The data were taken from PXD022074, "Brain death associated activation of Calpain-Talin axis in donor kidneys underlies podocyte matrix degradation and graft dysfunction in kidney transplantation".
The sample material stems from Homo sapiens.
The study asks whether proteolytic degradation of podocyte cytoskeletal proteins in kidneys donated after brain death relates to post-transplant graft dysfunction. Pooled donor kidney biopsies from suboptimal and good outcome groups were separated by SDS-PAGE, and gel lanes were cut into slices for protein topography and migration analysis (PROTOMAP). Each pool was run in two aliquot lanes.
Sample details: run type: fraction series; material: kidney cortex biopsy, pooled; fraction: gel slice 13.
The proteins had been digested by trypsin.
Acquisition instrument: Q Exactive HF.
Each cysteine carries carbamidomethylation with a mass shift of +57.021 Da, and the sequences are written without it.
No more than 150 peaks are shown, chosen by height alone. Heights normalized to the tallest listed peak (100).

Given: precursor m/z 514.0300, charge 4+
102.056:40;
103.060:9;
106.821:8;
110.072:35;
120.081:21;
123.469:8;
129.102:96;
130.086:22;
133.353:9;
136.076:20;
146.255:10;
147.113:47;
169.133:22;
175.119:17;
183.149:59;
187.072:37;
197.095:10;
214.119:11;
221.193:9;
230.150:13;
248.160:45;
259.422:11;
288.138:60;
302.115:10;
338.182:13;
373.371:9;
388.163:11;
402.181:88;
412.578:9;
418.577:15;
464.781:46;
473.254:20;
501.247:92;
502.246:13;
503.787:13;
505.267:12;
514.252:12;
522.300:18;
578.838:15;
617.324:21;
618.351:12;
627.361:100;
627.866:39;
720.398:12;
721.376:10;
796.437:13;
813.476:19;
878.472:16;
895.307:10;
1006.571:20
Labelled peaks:
* 147.113 = y1
* 248.160 = y2
* 464.781 = y8++
* 522.300 = y9++
* 578.838 = y10++
* 627.361 = y11++
* 418.577 = y11+++
* 720.398 = y13++
* 288.138 = b2
* 402.181 = b3
* 501.247 = b4
* 130.086 = y1-NH3
* 230.150 = y2-H2O
* 618.351 = y11-H2O++
* 129.102 = a1
* 473.254 = a4
* 187.072 = int(GE)
* 214.119 = int(NV)
* 102.056 = E immonium
* 103.060 = E immonium iso1
* 502.246 = b4 iso1
* 627.866 = y11++ iso1
Leading candidate: [Carbamyl]-IMNVIGEPIDERGPIKTK, probability 0.90
Modified residues: carbamylation on the N-terminus
Calculated monoisotopic mass: 2052.1038 Da
Error: -6.3 ppm
Share of listed intensity explained: 66%
Bond coverage: 10 of 17
Organism: Homo sapiens
Precursor neutral mass: 2052.091 Da
Residues the ladder does not order: I1-M2, G6-E7, E11-K16